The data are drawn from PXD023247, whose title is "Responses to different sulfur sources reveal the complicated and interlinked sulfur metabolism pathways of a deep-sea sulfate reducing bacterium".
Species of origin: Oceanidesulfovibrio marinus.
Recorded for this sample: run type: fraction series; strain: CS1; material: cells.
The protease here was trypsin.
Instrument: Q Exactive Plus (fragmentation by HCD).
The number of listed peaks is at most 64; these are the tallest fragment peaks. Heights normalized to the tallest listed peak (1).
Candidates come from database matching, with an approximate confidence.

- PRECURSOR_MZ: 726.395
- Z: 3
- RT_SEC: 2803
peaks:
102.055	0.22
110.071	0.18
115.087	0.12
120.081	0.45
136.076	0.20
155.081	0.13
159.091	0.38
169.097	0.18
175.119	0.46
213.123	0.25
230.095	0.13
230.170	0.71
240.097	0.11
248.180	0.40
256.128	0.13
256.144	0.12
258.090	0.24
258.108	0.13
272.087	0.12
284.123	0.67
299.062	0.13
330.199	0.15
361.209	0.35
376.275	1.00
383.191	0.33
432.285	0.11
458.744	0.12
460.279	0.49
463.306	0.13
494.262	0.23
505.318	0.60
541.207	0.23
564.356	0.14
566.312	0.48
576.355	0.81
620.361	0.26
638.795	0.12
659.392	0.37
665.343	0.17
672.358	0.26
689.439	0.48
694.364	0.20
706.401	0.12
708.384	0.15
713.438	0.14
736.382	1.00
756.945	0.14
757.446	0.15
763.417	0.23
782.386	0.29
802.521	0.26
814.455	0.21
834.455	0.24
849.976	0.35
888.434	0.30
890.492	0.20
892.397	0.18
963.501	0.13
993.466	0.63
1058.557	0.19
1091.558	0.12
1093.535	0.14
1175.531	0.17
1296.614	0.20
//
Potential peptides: {"[+229.1629]-GSSFGAPC[+57.0215]PGEVLLAEK[+229.1629]": "99%"}
Modifications: a TMT 6/10/11-plex tag on the N-terminus, carbamidomethylation on C8 and a TMT 6/10/11-plex tag on K17; Elemental formula: C91[13C]8H159N21[15N]2O29S; Monoisotopic mass: 2176.1604 Da; Intensity explained: 43%; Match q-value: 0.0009; From protein: Glutamate-1-semialdehyde 2,1-aminomutase (hemL, A0A6P1ZE28); Position in protein: 82-98; Species: Oceanidesulfovibrio marinus; Measured neutral mass: 2176.163 Da; Residues the ladder does not order: G1-G5, P7-C8, P9-V12
Fragment matches: 102.055 -> immonium E; 120.081 -> immonium F; 230.170 -> intact tag; 284.123 -> internal PGE; 376.275 -> y(1); 383.191 -> internal PGEV; 505.318 -> y(2); 541.207 -> internal PC[+57.0215]PGE; 576.355 -> y(3); 665.343 -> b(5); 689.439 -> y(4); 708.384 -> a(6); 736.382 -> b(6); 802.521 -> y(5); 993.466 -> b(8)
Another precursor seems to contribute: [+229.1629]-NIYVGNLPWSASEDEVR/3 at m/z 726.71, with 175.119 -> y(1); 620.361 -> b(3); 890.492 -> b(6); 892.397 -> y(8); 1175.531 -> y(10)